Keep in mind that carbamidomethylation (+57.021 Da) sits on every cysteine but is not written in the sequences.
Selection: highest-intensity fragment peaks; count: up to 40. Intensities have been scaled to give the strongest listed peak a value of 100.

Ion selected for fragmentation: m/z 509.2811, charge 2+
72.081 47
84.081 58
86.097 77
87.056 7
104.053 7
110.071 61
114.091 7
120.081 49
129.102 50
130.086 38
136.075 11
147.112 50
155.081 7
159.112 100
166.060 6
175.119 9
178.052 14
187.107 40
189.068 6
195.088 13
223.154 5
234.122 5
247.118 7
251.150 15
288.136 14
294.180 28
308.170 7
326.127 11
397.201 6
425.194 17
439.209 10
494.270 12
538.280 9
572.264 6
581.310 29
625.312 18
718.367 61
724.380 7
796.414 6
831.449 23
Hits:
1. SVLHGMVFK (firm, 99%)
Modified residues: none | Calculated monoisotopic mass: 1016.5477 Da | Backbone bonds with an ion: 7 of 8 | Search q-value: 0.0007
Fragment ions: immonium V 72.081 | immonium K-NH3 84.081 | immonium L/I 86.097 | immonium M 104.053 | immonium H 110.071 | immonium F 120.081 | y1-H2O 129.102 | y1-NH3 130.086 | y1 147.112 | a2 159.112 | b2 187.107 | internal GM 189.068 | internal HG 195.088 | internal LH-CO 223.154 | internal LH 251.150 | internal GMV 288.136 | y2 294.180 | internal LHG 308.170 | internal HGM 326.127 | internal HGMV 425.194 | internal LHGM 439.209 | b5 494.270 | y5 581.310 | b6 625.312 | y6 718.367 | b7 724.380 | y7 831.449

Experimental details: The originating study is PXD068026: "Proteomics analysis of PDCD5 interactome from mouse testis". The sample comes from Mus musculus. The study identifies proteins that interact with PDCD5 in mouse testis. PDCD5 was immunoprecipitated from wild type mouse testis and the co-purified proteins were identified by LC-MS/MS. Recorded for this sample: material: testis; genotype: wild type; extract: PDCD5 immunoprecipitate. Peptides were generated by digestion with trypsin. The spectra were recorded on Q Exactive Plus. Note that fragments of known charge are reported as if singly charged.